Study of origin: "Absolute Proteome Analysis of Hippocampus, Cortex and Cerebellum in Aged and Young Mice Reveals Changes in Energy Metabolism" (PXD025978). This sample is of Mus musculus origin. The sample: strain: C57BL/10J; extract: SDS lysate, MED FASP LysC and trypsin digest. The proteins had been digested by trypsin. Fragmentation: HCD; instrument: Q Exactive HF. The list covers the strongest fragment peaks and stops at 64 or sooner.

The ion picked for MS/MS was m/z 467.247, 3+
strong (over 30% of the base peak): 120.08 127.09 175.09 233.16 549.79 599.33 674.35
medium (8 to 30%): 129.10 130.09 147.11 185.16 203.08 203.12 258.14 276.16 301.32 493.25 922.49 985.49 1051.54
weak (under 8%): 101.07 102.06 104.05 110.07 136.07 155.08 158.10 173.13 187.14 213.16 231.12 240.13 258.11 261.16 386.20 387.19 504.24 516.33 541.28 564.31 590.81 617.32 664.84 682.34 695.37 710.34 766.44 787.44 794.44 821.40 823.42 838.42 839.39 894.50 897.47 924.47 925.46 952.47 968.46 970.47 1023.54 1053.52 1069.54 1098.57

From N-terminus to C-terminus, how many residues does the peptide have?
The peptide is 11 residues long.

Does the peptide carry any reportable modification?
No modification to report.

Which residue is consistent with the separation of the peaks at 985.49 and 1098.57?
gap=113.08; residue=leucine or isoleucine (L/I); residue mass=113.08

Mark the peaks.
imm Q at 101.07; imm E at 102.06; imm M at 104.05; imm F at 120.08; y1-H2O at 129.10; y1-NH3 at 130.09; y1 at 147.11; a2 at 175.09; VL-CO internal at 185.16; b2 at 203.08; MV-CO internal at 203.12; VL internal at 213.16; MV internal at 231.12; LF-CO internal at 233.16; y2-H2O at 258.14; LF internal at 261.16; y2 at 276.16; y3-H2O at 386.20; y3-NH3 at 387.19; y7^2+ at 493.25; VLFR internal at 516.33; y8-NH3^2+ at 541.28; y8^2+ at 549.79; y9-NH3^2+ at 590.81; y9^2+ at 599.33; y10^2+ at 664.84; y6-NH3 at 821.40; y6 at 838.42; y7-NH3 at 968.46; y7 at 985.49; y8 at 1098.57

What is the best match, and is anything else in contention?
AMVLFRFMQEK (confidence 0.99)

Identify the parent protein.
Cullin-3 (Cul3, Q9JLV5), residues 415 to 425; the same sequence is also encoded elsewhere (other genes: 1).

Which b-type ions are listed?
b2.

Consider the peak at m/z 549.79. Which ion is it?
Peak at m/z 549.79, assigned y8^2+: the last 8 residues (LFRFMQEK), charge 2+.

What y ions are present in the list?
y1, y2, y6, y7, y8, y9 and y10.